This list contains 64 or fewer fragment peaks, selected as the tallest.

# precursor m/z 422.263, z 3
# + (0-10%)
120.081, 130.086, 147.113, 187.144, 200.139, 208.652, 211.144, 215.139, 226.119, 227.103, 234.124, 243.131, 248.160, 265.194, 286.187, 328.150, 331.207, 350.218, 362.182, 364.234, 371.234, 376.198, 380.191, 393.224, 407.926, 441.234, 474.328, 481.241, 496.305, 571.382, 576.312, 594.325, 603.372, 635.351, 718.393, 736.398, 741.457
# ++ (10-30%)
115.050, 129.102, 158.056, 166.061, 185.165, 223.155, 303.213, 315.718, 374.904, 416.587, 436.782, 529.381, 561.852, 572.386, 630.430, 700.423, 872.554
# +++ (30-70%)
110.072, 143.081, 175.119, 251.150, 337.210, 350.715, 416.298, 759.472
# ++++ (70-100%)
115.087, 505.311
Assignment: [Carbamyl]-VIHLETLLKR
Conf.: good
Chemical formula: C57H101N17O15
Intensity explained: 73%
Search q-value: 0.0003
Measured neutral mass: 1263.767 Da
Fragment ions: {"110.072": "imm H", "115.087": "a1", "143.081": "b1", "175.119": "y1", "187.144": "int(TL-CO)", "200.139": "y3-NH3++", "208.652": "y3++", "215.139": "int(TL)", "223.155": "int(IH-CO)", "251.150": "int(IH)", "265.194": "y4++", "286.187": "y2-NH3", "303.213": "y2", "315.718": "y5++", "337.210": "y8+++", "362.182": "int(HLE-H2O)", "364.234": "int(IHL)", "371.234": "y6-H2O++", "374.904": "y9+++", "380.191": "int(HLE)", "393.224": "b3", "416.298": "y3", "416.587": "p-NH3+++", "436.782": "y7++", "481.241": "int(HLET)", "496.305": "y8-H2O++", "505.311": "y8++", "529.381": "y4", "561.852": "y9++", "630.430": "y5", "635.351": "b5", "718.393": "b6-H2O", "736.398": "b6", "741.457": "y6-H2O", "759.472": "y6", "872.554": "y7"}

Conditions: Taxon: Nematostella vectensis. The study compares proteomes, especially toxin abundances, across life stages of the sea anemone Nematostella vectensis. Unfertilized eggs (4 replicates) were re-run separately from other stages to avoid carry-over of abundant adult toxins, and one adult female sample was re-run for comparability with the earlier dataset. Protease for the digest: trypsin. Acquisition details: instrument Q Exactive, fragmentation HCD.